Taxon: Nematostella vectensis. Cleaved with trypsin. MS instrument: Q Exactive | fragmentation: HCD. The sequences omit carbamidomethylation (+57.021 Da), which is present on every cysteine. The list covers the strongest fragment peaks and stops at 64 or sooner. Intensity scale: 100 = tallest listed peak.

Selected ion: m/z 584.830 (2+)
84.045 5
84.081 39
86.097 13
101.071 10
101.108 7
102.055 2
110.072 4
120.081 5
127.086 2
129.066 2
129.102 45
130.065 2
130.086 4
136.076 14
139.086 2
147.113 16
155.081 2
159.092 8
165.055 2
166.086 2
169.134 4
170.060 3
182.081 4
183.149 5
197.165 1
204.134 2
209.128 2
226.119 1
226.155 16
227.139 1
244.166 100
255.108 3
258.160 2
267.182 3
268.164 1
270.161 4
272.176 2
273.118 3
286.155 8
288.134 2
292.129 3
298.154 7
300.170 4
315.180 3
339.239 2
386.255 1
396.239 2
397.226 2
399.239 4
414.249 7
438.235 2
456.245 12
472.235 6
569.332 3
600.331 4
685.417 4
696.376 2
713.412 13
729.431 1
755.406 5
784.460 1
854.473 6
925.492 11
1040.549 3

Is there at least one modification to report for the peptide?
No, nothing to report.

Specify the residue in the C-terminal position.
Lysine (K).

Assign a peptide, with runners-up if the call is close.
- KWVWIPDPK, high

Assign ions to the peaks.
{"K-17 immonium": 84.081, "L/I immonium": 86.097, "a1": 101.108, "y1-18": 129.102, "y1-17": 130.086, "y1": 147.113, "W immonium": 159.092, "y2-18": 226.155, "y2-17": 227.139, "y2": 244.166, "internal WV-28": 258.160, "internal WI-28": 272.176, "internal WV": 286.155, "b2-17": 298.154, "internal WI": 300.170, "b2": 315.180, "a3": 386.255, "b3-18": 396.239, "b3-17": 397.226, "internal VWI": 399.239, "b3": 414.249, "y4-18": 438.235, "y4": 456.245, "internal WVW": 472.235, "y5": 569.332, "b4": 600.331, "a5": 685.417, "b5": 713.412, "y6": 755.406, "y7": 854.473, "b7": 925.492, "y8": 1040.549}

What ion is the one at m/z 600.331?
m/z: 600.331 | Ion: b4 | Description: the first 4 residues (KWVW), charge 1+

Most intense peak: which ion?
The ion observed at m/z 244.166 is y2. It represents the last 2 residues (PK), charge 1+.

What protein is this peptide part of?
Uncharacterized protein (NEMVEDRAFT_v1g93924, A7RUG0), residues 30 to 38 (shared; other genes: 1).